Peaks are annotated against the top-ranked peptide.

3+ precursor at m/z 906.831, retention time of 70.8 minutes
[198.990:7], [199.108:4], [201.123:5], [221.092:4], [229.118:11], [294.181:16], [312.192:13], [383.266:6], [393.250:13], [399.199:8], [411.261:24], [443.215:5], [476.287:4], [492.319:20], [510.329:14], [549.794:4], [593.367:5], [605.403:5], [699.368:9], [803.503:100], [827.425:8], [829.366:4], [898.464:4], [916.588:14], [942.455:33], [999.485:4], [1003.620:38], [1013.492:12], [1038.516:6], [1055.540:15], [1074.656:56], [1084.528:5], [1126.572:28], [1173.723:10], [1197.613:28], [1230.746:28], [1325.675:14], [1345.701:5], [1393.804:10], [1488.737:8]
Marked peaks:
mz,ion
294.18,y2 +FK
393.25,y3 +V
492.32,y4 +V
605.40,y5 +I
803.50,y7 +PT
916.59,y8 +I
1003.62,y9 +S
1074.66,y10 +A
1173.72,y11 +V
1230.75,y12 +G
1393.80,y13 +Y
229.12,b2 +ID
443.22,b4 +VD
699.37,b6 +KQ
827.43,b7 +Q
942.46,b8 +D
1055.54,b9 +L
1126.57,b10 +A
1197.61,b11 +A
1325.68,b12 +Q
1488.74,b13 +Y
1038.52,b9-NH3
201.12,a2
199.11,int. PT
221.09,int. YG
312.19,int. IPT
411.26,int. PTIV
510.33,int. PTIVV
ID: IDVDKQQDLAAQYGVASIPTIVVFK (0.99)
Monoisotopic mass: 2717.4640 Da
Matched intensity: 89%
Protein match: Thioredoxin (trxA, A0A0B7GX02)
Observed mass: 2717.471 Da

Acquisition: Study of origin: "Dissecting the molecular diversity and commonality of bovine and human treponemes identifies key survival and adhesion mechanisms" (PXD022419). Sample details: organism: Treponema phagedenis; material: cell pellet. Digestion was done with trypsin. The instrument was Q Exactive.